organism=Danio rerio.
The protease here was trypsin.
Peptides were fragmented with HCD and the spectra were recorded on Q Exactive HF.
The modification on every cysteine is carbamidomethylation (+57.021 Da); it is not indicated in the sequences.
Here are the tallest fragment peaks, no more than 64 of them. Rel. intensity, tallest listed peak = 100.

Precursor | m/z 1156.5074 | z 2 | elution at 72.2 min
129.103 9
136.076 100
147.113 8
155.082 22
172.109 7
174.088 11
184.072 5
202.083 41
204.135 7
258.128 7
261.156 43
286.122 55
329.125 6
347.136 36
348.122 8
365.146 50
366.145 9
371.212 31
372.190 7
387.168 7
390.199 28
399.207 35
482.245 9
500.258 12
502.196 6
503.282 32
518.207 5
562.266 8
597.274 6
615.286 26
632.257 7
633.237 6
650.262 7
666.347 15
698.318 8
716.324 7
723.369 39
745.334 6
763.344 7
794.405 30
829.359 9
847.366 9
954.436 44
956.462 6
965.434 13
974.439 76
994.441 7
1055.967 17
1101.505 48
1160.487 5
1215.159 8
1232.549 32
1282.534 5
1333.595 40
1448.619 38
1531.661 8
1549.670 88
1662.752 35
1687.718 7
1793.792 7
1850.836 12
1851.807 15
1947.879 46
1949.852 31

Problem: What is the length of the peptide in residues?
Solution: 21 residues.

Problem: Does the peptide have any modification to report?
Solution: No, none.

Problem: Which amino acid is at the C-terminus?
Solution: It is lysine (K).

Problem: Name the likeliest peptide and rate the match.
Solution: NSYPGMITDTMFCAGYLEGGK 99%

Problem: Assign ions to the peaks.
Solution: {"y1-18": 129.10, "imm Y": 136.08, "y1": 147.11, "internal PG": 155.08, "a2": 174.09, "b2-18": 184.07, "b2": 202.08, "y2": 204.14, "y3": 261.16, "internal PGM": 286.12, "b3-18": 347.14, "b3-17": 348.12, "b3": 365.15, "y4-18": 372.19, "y4": 390.20, "internal PGMI": 399.21, "internal PGMIT": 500.26, "b5-17": 502.20, "y5": 503.28, "internal PGMITD": 615.29, "b6-18": 632.26, "b6-17": 633.24, "b6": 650.26, "y6": 666.35, "y7": 723.37, "b7-18": 745.33, "b7": 763.34, "y8": 794.41, "b8-17": 847.37, "y9": 954.44, "y18-18^2+": 965.43, "y18^2+": 974.44, "y19^2+": 1055.97, "y10": 1101.51, "y11": 1232.55, "y12": 1333.60, "y13": 1448.62, "y14-18": 1531.66, "y14": 1549.67, "y15": 1662.75, "y16": 1793.79, "y18": 1947.88}

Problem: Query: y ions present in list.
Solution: y1, y2, y3, y4, y5, y6, y7, y8, y9, y10, y11, y12, y13, y14, y15, y16, y18 and y19.